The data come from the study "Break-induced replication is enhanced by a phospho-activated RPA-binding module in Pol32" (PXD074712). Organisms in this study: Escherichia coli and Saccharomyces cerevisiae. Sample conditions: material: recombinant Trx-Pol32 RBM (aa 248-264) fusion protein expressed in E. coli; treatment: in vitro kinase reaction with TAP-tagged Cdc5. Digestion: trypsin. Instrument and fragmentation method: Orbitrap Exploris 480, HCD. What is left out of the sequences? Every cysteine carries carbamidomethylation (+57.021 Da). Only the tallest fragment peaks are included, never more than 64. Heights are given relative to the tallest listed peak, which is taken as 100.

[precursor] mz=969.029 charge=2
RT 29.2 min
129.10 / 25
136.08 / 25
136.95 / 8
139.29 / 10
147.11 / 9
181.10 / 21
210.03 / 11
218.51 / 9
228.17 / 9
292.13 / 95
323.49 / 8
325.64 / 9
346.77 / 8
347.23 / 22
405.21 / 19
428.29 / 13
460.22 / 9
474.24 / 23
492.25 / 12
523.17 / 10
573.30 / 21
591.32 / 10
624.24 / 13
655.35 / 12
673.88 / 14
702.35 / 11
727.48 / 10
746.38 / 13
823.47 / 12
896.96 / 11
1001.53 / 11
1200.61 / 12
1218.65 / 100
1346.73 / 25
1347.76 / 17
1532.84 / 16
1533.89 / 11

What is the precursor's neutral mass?
Taking the proton mass 1.00728 off the m/z and then multiplying by 2 gives 1936.043 Da.

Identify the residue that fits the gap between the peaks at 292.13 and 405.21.
The residue matching the gap of 113.08 is leucine or isoleucine (L/I), residue mass 113.08.

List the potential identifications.
YQISVKPQGYQQAVTVK
Reliability: confident

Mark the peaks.
147.11 = y_1, 347.23 = y_3, 1218.65 = y_11, 1346.73 = y_12, 673.88 = y_12++, 1532.84 = y_14, 823.47 = y_15++, 292.13 = b_2, 405.21 = b_3, 492.25 = b_4, 591.32 = b_5, 1001.53 = b_9, 746.38 = b_13++, 129.10 = y_1-H2O, 228.17 = y_2-H2O, 428.29 = y_4-H2O, 474.24 = b_4-H2O, 573.30 = b_5-H2O, 702.35 = b_12-NH3++, 136.08 = Imm-Y

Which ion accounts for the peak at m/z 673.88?
mz=673.88; ion=y_12++; description=the last 12 residues (KPQGYQQAVTVK), charge 2+

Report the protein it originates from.
Outer membrane protein assembly factor BamC (bamC, P0A903, Escherichia coli), residues 161 to 177.